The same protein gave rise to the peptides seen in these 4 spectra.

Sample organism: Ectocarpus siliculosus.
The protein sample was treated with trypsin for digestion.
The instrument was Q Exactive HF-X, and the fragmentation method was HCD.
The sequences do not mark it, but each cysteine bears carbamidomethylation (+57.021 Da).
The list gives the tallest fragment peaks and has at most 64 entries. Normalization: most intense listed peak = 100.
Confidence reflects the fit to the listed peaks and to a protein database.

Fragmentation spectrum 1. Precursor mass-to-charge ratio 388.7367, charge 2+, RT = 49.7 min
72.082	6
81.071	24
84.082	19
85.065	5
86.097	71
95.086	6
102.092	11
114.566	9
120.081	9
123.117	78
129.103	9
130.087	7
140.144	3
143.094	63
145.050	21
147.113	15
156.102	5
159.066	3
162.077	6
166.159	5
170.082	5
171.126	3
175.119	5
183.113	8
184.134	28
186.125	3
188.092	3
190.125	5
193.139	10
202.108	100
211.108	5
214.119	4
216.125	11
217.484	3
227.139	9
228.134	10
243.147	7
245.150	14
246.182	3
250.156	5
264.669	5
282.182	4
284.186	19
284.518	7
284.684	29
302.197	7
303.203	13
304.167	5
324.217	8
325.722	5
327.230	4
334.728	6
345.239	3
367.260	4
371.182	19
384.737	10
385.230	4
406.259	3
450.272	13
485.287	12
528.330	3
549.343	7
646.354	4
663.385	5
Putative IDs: {"LNVFGVK": "99%"}
Matched peaks:
72.082	6	imm. V
81.071	24	?
84.082	19	imm. K-NH3
85.065	5	?
86.097	71	imm. L/I
95.086	6	?
102.092	11	?
114.566	9	?
120.081	9	imm. F
123.117	78	?
129.103	9	y1-H2O
130.087	7	y1-NH3
140.144	3	?
143.094	63	?
145.050	21	?
147.113	15	y1
156.102	5	?
159.066	3	?
162.077	6	?
166.159	5	?
170.082	5	?
171.126	3	?
175.119	5	?
183.113	8	?
184.134	28	?
186.125	3	?
188.092	3	?
190.125	5	?
193.139	10	?
202.108	100	?
211.108	5	b2-NH3
214.119	4	?
216.125	11	?
217.484	3	?
227.139	9	?
228.134	10	b2
243.147	7	?
245.150	14	?
246.182	3	y2
250.156	5	?
264.669	5	?
282.182	4	?
284.186	19	?
284.518	7	?
284.684	29	?
302.197	7	?
303.203	13	y3
304.167	5	int VFG
324.217	8	?
325.722	5	?
327.230	4	?
334.728	6	?
345.239	3	?
367.260	4	?
371.182	19	?
384.737	10	?
385.230	4	?
406.259	3	?
450.272	13	y4
485.287	12	?
528.330	3	?
549.343	7	y5
646.354	4	y6-NH3
663.385	5	y6

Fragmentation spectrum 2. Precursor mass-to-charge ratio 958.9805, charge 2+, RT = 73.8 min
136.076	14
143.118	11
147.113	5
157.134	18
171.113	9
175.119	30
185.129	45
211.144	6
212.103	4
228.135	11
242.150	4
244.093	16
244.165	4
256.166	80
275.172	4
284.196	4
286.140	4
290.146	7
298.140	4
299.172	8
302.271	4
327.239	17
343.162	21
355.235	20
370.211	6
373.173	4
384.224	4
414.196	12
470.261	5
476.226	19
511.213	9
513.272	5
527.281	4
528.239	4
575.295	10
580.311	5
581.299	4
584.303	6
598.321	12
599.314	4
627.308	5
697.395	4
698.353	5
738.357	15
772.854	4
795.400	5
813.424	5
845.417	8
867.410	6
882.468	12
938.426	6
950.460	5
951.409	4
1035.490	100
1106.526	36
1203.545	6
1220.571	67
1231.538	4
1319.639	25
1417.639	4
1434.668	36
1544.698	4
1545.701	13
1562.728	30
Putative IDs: {"ALAVQDVNAPAEYVWDR": "99%"}
Matched peaks:
136.076	14	imm. Y
143.118	11	int AV-CO
147.113	5	?
157.134	18	a2
171.113	9	int AV
175.119	30	y1
185.129	45	b2
211.144	6	?
212.103	4	?
228.135	11	int VQ
242.150	4	?
244.093	16	int QD
244.165	4	?
256.166	80	b3
275.172	4	?
284.196	4	int LAV
286.140	4	?
290.146	7	y2
298.140	4	int PAE
299.172	8	int AVQ
302.271	4	?
327.239	17	a4
343.162	21	int VQD
355.235	20	b4
370.211	6	?
373.173	4	?
384.224	4	?
414.196	12	int AVQD
470.261	5	?
476.226	19	y3
511.213	9	?
513.272	5	?
527.281	4	?
528.239	4	?
575.295	10	y4
580.311	5	b6-H2O
581.299	4	b6-NH3
584.303	6	?
598.321	12	b6
599.314	4	?
627.308	5	?
697.395	4	b7
698.353	5	?
738.357	15	y5
772.854	4	y13-H2O²⁺
795.400	5	?
813.424	5	?
845.417	8	?
867.410	6	?
882.468	12	b9
938.426	6	?
950.460	5	p-NH3²⁺
951.409	4	?
1035.490	100	y8
1106.526	36	y9
1203.545	6	y10-NH3
1220.571	67	y10
1231.538	4	?
1319.639	25	y11
1417.639	4	y12-NH3
1434.668	36	y12
1544.698	4	?
1545.701	13	y13-NH3
1562.728	30	y13

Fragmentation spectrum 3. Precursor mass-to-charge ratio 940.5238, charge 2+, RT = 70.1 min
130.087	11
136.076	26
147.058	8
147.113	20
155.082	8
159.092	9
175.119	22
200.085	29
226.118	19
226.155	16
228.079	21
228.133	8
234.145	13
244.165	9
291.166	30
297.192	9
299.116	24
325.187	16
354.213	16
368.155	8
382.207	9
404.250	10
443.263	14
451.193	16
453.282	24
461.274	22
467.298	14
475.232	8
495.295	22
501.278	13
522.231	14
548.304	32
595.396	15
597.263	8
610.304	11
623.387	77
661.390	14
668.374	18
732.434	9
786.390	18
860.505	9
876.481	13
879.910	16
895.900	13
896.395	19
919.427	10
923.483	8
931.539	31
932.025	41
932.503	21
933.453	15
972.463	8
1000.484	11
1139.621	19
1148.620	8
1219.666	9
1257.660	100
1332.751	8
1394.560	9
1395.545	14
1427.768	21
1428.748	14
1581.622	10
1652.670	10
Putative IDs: {"KPGAVGLPGGWGAALSGLGSK": "99%"}
Matched peaks:
130.087	11	y1-NH3
136.076	26	?
147.058	8	?
147.113	20	y1
155.082	8	int PG
159.092	9	imm. W
175.119	22	?
200.085	29	?
226.118	19	int PGA
226.155	16	b2
228.079	21	?
228.133	8	int GAV
234.145	13	y2
244.165	9	?
291.166	30	y3
297.192	9	?
299.116	24	?
325.187	16	int PGAV
354.213	16	b4
368.155	8	?
382.207	9	int PGAVG
404.250	10	y4
443.263	14	y5-H2O
451.193	16	?
453.282	24	b5
461.274	22	y5
467.298	14	?
475.232	8	?
495.295	22	int PGAVGL
501.278	13	?
522.231	14	?
548.304	32	y6
595.396	15	a7
597.263	8	?
610.304	11	?
623.387	77	b7
661.390	14	y7
668.374	18	?
732.434	9	y8
786.390	18	?
860.505	9	?
876.481	13	y20²⁺
879.910	16	?
895.900	13	?
896.395	19	?
919.427	10	?
923.483	8	?
931.539	31	?
932.025	41	?
932.503	21	?
933.453	15	?
972.463	8	?
1000.484	11	?
1139.621	19	?
1148.620	8	b13
1219.666	9	b14
1257.660	100	y14
1332.751	8	b15
1394.560	9	?
1395.545	14	?
1427.768	21	y16
1428.748	14	?
1581.622	10	?
1652.670	10	?

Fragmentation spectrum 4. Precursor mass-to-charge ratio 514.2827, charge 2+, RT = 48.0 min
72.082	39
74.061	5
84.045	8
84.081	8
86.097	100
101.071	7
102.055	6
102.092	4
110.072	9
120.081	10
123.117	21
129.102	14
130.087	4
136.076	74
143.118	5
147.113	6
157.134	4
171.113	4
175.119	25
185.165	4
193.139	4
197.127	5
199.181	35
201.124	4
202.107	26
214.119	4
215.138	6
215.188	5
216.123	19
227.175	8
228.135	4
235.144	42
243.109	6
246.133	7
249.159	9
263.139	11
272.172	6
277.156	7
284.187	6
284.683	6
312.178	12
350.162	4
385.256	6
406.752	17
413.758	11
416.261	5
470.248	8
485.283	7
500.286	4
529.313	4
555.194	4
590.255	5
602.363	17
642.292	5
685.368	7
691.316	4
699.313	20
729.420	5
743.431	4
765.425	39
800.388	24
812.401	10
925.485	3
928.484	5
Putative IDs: {"VYYSVQLR": "98%"}
Matched peaks:
72.082	39	imm. V
74.061	5	?
84.045	8	imm. Q-NH3
84.081	8	?
86.097	100	imm. L/I
101.071	7	imm. Q
102.055	6	?
102.092	4	?
110.072	9	?
120.081	10	?
123.117	21	?
129.102	14	?
130.087	4	?
136.076	74	imm. Y
143.118	5	?
147.113	6	?
157.134	4	?
171.113	4	?
175.119	25	y1
185.165	4	?
193.139	4	?
197.127	5	?
199.181	35	?
201.124	4	?
202.107	26	?
214.119	4	?
215.138	6	?
215.188	5	?
216.123	19	?
227.175	8	?
228.135	4	int VQ
235.144	42	a2
243.109	6	?
246.133	7	?
249.159	9	?
263.139	11	b2
272.172	6	?
277.156	7	?
284.187	6	?
284.683	6	?
312.178	12	?
350.162	4	?
385.256	6	?
406.752	17	?
413.758	11	?
416.261	5	y3
470.248	8	?
485.283	7	?
500.286	4	?
529.313	4	?
555.194	4	?
590.255	5	?
602.363	17	y5
642.292	5	?
685.368	7	?
691.316	4	?
699.313	20	?
729.420	5	?
743.431	4	?
765.425	39	y6
800.388	24	?
812.401	10	?
925.485	3	?
928.484	5	y7
Likely co-fragmented peptide: VNQLYIIGGDGTHR, charge 3, m/z 514.94; its peaks: b2 = 214.119, y2 = 312.178, y4 = 470.248, y6 = 642.292, y7 = 699.313, y8 = 812.401, y9 = 925.485

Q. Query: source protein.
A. Coenzyme Q-binding protein COQ10 START domain-containing protein (Esi_0078_0002, D8LT21).

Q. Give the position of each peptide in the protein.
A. ALAVQDVNAPAEYVWDR (97-113), LNVFGVK (151-157), VYYSVQLR (209-216), KPGAVGLPGGWGAALSGLGSK (263-283).

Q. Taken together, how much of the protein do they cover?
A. 53 of 332 residues; coverage 16%.